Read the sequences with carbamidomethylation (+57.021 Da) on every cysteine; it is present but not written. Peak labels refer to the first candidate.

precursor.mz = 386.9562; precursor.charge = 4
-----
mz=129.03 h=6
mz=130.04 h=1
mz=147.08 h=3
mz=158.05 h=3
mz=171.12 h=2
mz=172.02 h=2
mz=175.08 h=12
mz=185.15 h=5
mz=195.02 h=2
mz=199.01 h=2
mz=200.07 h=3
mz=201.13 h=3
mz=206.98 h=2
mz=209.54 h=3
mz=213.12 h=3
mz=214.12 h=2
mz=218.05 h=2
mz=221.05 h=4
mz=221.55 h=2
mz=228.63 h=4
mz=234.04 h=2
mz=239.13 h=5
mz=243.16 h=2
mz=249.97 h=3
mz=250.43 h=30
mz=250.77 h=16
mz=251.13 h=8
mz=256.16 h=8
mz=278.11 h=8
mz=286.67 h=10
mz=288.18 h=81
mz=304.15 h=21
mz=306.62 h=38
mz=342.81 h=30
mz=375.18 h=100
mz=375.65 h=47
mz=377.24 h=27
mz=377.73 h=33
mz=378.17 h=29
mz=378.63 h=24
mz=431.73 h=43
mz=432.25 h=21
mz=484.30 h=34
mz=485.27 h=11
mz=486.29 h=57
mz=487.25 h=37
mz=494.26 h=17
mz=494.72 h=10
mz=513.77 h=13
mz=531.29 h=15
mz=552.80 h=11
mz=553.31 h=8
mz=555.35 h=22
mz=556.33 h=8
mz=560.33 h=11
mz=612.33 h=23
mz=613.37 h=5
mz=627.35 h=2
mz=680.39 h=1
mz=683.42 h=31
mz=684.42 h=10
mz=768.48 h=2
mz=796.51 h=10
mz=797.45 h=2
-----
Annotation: y1-NH3 at 158.05 | y1 at 175.08 | y3^2+ at 221.05 | b2-NH3 at 239.13 | y7^3+ at 250.77 | b2 at 256.16 | y5^2+ or b5^2+ at 278.11 | y8^3+ at 288.18 | y2 at 304.15 | y7^2+ at 375.18 | y8^2+ at 431.73 | b4 at 484.30 | b4 13C at 485.27 | y10^2+ at 531.29 | b11^2+ at 552.80 | b5 or y5 at 555.35 | y6 at 612.33 | y6 13C at 613.37 | b6 at 683.42 | b6 13C at 684.42 | b7 at 796.51 | b7 13C at 797.45
Sequence: VRVEAQIHGGGHER, probability 99%
Elemental formula: C64H105N25O20
Calculated mass: 1543.7968 Da
Precursor mass error: -0.7 ppm
Explained intensity: 48%
Bond coverage: 8 of 13
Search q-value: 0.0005
Protein: Cysteine desulfurase IscS (iscS, A0A1E7YX73)
Neutral mass: 1543.796 Da

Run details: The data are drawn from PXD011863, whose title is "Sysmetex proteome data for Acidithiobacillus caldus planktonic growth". The sample under study is from Acidithiobacillus caldus. Part of a biomining project studying planktonic and mineral-attached (biofilm) cells of acidophilic bacteria during chalcopyrite bioleaching, alone or in combinations and inoculation orders. This dataset holds proteomes of planktonic Acidithiobacillus caldus cells. Recorded for this sample: material: planktonic cells. For digestion, trypsin was used. MS/MS acquired on LTQ Orbitrap Elite. The fragment scans are low resolution (about ±0.5 m/z).